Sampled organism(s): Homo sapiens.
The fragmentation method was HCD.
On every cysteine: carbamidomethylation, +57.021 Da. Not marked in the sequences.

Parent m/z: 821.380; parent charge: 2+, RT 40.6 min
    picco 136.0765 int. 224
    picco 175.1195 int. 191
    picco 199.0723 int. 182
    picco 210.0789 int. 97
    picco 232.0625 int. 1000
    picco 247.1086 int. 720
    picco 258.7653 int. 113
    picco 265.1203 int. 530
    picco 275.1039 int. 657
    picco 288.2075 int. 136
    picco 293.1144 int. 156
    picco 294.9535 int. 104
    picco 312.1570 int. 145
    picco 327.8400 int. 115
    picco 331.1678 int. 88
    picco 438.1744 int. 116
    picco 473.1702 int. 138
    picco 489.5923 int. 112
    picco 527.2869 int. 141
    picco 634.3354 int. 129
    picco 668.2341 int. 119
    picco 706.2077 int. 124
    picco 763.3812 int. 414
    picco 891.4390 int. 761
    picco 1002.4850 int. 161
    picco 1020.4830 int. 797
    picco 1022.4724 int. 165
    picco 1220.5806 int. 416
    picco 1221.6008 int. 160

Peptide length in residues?
A total of 13 residues.

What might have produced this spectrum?
EYESLEQENTMLR
Probability correct: 0.99

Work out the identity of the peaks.
imm Y at 136.08 | y1 at 175.12 | a2 at 265.12 | b2-18 at 275.10 | y2 at 288.21 | b2 at 293.11 | y5 at 634.34 | y6 at 763.38 | y7 at 891.44 | y8 at 1020.48

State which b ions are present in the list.
b2.

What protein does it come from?
Basic leucine zipper transcriptional factor ATF-like 3 (BATF3, Q9NR55), residues 66 to 78.

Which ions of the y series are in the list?
y1, y2, y5, y6, y7 and y8.